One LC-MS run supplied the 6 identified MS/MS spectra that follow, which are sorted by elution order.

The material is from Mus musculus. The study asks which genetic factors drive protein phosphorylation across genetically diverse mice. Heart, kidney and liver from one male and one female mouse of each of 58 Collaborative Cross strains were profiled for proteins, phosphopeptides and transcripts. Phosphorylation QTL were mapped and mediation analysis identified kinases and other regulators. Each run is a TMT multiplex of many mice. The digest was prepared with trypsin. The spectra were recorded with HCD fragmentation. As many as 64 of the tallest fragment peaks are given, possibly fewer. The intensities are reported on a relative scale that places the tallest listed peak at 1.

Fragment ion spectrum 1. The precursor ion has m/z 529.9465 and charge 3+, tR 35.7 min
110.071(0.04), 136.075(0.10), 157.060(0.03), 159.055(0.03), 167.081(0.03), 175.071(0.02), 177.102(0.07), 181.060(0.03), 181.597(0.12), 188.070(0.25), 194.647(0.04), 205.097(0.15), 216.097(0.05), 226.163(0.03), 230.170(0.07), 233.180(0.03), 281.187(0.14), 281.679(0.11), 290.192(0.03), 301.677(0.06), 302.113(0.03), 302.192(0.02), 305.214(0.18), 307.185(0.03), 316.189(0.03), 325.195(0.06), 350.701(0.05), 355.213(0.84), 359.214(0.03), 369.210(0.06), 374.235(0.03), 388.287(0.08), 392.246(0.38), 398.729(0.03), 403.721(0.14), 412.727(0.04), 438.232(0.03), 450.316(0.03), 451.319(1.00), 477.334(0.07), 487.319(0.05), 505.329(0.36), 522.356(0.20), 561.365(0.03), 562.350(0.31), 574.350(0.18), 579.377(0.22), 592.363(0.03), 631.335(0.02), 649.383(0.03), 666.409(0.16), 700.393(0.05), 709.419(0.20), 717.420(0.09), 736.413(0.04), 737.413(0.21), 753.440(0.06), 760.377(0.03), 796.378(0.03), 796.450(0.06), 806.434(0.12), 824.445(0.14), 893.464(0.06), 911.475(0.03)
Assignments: y1+ (451.32); y1++ (226.16); y2+ (579.38); y2++ (290.19); y3+ (666.41); y4+ (753.44); b1+ (392.25); b2+ (505.33); y2-H2O+ (561.37); y2-NH3+ (562.35); y2-NH3++ (281.68); y3-NH3+ (649.38); y3-NH3++ (325.20); y4-NH3+ (736.41); b2-H2O+ (487.32); b3-H3PO4+ (574.35); b4-H3PO4+ (737.41); b5-H3PO4+ (824.45); b6-H3PO4+ (911.48); a2+ (477.33); int SS-H2O (157.06); int SS (175.07); int SQ (216.10); Imm-Y (136.08); cleaved tag (305.21)
ID: [TMTpro]-SIS[Phospho]YSSQK[TMTpro] (prob. 0.99)
Modified residues: a TMTpro tag on the N-terminus, phosphorylation on S3 and a TMTpro tag on K8 | Matched intensity: 53% | Order taken from the database: S3-Y4

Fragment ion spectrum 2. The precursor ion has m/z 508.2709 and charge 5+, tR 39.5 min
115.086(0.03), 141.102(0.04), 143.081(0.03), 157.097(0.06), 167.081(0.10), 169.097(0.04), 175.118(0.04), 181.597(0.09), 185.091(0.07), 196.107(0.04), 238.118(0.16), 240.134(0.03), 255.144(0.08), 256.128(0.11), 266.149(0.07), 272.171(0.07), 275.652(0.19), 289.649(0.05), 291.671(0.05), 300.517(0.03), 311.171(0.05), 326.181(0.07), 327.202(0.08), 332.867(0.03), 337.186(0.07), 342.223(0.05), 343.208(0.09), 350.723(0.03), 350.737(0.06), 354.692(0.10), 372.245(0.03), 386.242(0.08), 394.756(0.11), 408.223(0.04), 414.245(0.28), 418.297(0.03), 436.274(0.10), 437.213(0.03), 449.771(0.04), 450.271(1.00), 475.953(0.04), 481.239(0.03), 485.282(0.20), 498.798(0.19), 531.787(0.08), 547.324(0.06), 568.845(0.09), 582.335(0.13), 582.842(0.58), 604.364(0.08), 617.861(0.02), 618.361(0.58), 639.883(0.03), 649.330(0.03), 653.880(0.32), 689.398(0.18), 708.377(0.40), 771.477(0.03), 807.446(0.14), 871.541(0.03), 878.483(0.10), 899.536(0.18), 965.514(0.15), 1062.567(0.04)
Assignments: y1+ (175.12); y2+ (272.17); y3+ (343.21); y4+ (414.25); y5+ (485.28); y6+ (582.34); y6++ (291.67); b4++ (350.72); b5+ (771.48); b5++ (386.24); b6+ (899.54); b6++ (450.27); b7++ (498.80); b8++ (547.32); b9++ (582.84); b10++ (618.36); b11++ (653.88); b12++ (689.40); y2-NH3+ (255.14); y3-NH3+ (326.18); y8-H3PO4+ (708.38); y8-H3PO4++ (354.69); y9-H3PO4+ (807.45); y10-H3PO4+ (878.48); y11-H3PO4+ (965.51); y12-H3PO4++ (531.79); a6+ (871.54); int AA-CO (115.09); int AP-CO (141.10); int AA (143.08); int VG (157.10); int PS-H2O (167.08); int AP (169.10); int PS (185.09); int APS-H2O (238.12); int APA (240.13); int APS (256.13); int PPA (266.15); int APAA (311.17); int PPAA (337.19); int PPAAA (408.22)
ID: [TMTpro]-RAPAAQPPAAAAPSAVGS[Phospho]PAAAPR (prob. 0.99)
Modified residues: a TMTpro tag on the N-terminus and phosphorylation on S18 | Matched intensity: 82% | Order taken from the database: R1-A4, P13-S18

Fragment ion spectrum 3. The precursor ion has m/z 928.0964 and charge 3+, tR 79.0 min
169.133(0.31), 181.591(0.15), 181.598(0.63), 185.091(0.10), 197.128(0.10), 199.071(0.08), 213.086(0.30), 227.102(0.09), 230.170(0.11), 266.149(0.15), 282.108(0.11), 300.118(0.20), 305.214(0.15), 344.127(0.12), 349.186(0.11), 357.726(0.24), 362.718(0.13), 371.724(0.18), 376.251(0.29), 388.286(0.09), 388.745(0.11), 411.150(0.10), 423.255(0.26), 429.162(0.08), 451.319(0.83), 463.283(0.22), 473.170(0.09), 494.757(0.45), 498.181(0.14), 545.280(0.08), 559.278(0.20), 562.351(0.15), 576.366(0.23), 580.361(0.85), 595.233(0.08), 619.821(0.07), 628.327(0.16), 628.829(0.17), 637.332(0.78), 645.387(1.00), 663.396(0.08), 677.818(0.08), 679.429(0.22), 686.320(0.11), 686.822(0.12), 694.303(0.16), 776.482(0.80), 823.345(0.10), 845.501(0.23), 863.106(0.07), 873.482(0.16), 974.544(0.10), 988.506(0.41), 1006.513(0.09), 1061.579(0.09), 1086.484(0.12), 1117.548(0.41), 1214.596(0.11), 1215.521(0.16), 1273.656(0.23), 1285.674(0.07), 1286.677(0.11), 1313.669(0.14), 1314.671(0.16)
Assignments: y1+ (451.32); y2+ (580.36); y3+ (679.43); y4+ (776.48); y4++ (388.75); y9++ (686.32); b1+ (376.25); b2+ (463.28); b3+ (576.37); b7+ (1086.48); b8+ (1215.52); y2-H2O+ (562.35); y5-H3PO4+ (845.50); y5-H3PO4++ (423.26); y6-H3PO4+ (974.54); y7-H3PO4+ (1061.58); y9-H3PO4+ (1273.66); y9-H3PO4++ (637.33); b4-H3PO4+ (645.39); b6-H3PO4+ (873.48); b7-H3PO4+ (988.51); b8-H3PO4+ (1117.55); b9-H3PO4+ (1214.60); b10-H3PO4+ (1313.67); int PV-CO (169.13); int PD-CO (185.09); int PV (197.13); int PD (213.09); int EP (227.10); int PDS-H2O (282.11); int PDS (300.12); int PMD (344.13); int PDSE (429.16); int PMDE (473.17); cleaved tag (305.21); y9++ M+1 (686.82); b10-H3PO4+ M+1 (1314.67)
ID: [TMTpro]-ASLS[Phospho]PMDEPVPDSES[Phospho]PVEK[TMTpro] (prob. 0.98)
Modified residues: a TMTpro tag on the N-terminus, phosphorylation on S4, phosphorylation on S15 and a TMTpro tag on K19 | Matched intensity: 71% | Order taken from the database: S4-D7, P9-V10, P11-S15

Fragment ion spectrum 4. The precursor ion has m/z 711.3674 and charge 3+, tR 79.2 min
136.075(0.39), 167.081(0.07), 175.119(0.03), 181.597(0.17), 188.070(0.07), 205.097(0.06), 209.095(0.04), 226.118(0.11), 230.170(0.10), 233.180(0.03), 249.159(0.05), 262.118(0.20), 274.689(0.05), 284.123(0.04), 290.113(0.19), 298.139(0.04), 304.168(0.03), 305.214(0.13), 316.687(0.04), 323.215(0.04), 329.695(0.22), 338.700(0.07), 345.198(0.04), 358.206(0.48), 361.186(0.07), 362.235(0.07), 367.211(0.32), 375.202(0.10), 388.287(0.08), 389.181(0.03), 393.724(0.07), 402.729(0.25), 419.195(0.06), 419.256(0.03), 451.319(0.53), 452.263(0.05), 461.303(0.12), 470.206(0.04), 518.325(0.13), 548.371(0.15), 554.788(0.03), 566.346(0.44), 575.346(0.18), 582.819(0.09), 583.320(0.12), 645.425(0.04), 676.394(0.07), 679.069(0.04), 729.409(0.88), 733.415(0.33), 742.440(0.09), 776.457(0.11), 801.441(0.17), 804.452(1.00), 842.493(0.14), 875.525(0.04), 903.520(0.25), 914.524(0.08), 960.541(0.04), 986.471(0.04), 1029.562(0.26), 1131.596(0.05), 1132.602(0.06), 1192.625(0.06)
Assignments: y1+ (451.32); y2+ (566.35); y3+ (729.41); y4+ (842.49); b1+ (362.24); b2+ (461.30); b3+ (575.35); b4+ (676.39); b5+ (733.42); b6+ (804.45); b7+ (903.52); b8+ (960.54); y7-H3PO4+ (1131.60); b9-H3PO4+ (1029.56); b10-H3PO4+ (1192.63); a6+ (776.46); a7+ (875.53); Imm-Y (136.08); cleaved tag (305.21); y7-H3PO4+ M+1 (1132.60)
ID: [TMTpro]-GVNTGAVGS[Phospho]YIYDK[TMTpro] (prob. 0.99)
Modified residues: a TMTpro tag on the N-terminus, phosphorylation on S9 and a TMTpro tag on K14 | Matched intensity: 55% | Order taken from the database: S9-Y10

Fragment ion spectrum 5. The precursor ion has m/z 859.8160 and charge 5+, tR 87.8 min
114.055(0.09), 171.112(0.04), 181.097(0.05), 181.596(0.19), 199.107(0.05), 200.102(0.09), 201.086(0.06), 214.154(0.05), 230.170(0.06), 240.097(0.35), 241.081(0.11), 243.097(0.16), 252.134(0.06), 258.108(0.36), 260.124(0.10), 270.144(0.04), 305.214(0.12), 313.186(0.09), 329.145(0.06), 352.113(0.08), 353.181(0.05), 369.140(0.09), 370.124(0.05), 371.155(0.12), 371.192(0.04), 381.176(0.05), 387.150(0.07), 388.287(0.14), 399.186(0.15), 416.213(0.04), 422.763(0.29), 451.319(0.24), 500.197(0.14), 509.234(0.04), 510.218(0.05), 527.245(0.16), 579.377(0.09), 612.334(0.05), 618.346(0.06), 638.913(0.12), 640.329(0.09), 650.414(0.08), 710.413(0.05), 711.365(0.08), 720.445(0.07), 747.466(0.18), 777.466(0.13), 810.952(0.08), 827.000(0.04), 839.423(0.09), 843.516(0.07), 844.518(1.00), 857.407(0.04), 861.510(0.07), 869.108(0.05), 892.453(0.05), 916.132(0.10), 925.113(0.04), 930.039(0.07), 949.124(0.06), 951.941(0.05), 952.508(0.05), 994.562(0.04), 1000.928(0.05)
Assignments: y1+ (451.32); y2+ (579.38); y3+ (650.41); y4+ (747.47); y5+ (844.52); y5++ (422.76); y6++ (638.91); y7++ (720.45); y8++ (777.47); y9++ (827.00); y18+++ (925.11); b1+ (114.06); b2+ (243.10); b3+ (371.16); b4+ (500.20); y10-H3PO4++ (861.51); y11-H3PO4++ (930.04); y12-H3PO4++ (994.56); int PT-CO (171.11); int PT-H2O (181.10); int PT (199.11); int AQ (200.10); int AE (201.09); int EQ-H2O (240.10); int PTA-H2O (252.13); int EQ (258.11); int PTA (270.14); int QLA (313.19); int AEQ (329.15); int EQL-H2O (353.18); int EQE-H2O (369.14); int EQL (371.19); int EQE (387.15); int EPTA (399.19); int PTAEQ (527.25); int PTAEQL (640.33); int NYK[TMTpro] (710.41); cleaved tag (305.21)
ID: [Acetyl]-AEQEPTAEQLAQIAAENEEDEHS[Phospho]VNYK[TMTpro]PPAQK[TMTpro] (prob. 0.98)
Modified residues: acetylation on the N-terminus, phosphorylation on S23, a TMTpro tag on K27 and a TMTpro tag on K32 | Matched intensity: 73% | Order taken from the database: P5-A14, A15-S23

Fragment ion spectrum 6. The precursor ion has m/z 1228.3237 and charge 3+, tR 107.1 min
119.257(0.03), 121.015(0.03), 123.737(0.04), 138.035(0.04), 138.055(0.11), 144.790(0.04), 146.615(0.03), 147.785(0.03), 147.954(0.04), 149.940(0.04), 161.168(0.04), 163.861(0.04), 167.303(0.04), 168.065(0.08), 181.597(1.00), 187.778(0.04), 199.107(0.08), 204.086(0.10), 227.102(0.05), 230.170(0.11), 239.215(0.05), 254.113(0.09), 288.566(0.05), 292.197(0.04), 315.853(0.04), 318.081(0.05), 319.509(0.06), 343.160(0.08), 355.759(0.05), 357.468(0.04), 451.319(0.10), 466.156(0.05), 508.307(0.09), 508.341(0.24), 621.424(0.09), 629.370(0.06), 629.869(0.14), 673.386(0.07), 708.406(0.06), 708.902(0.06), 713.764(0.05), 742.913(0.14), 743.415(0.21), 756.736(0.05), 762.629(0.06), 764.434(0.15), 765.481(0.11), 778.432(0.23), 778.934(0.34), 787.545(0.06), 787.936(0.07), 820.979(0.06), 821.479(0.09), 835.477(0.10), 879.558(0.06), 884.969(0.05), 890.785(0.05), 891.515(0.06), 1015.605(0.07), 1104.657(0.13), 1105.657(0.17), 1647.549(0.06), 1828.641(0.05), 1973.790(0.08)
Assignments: y1+ (451.32); y2+ (508.34); y3+ (621.42); y5+ (765.48); y8+ (1104.66); b3+ (1015.61); b3++ (508.31); b5++ (629.37); b7++ (708.41); b8-H3PO4++ (742.91); b9-H3PO4++ (778.43); b11-H3PO4++ (891.52); int PSSA (343.16); b7++ M+1 (708.90); b8-H3PO4++ M+1 (743.42); b9-H3PO4++ M+1 (778.93); y8+ M+1 (1105.66)
ID: [TMTpro]-K[TMTpro]YDLESAS[Phospho]AILPSSALEDPELGSLGK[TMTpro] (prob. 0.85)
Modified residues: a TMTpro tag on the N-terminus, a TMTpro tag on K1, phosphorylation on S8 and a TMTpro tag on K26 | Matched intensity: 37% | Order taken from the database: K1-D3, L4-E5, S6-A7, S8-D18, P19-L21, G22-S23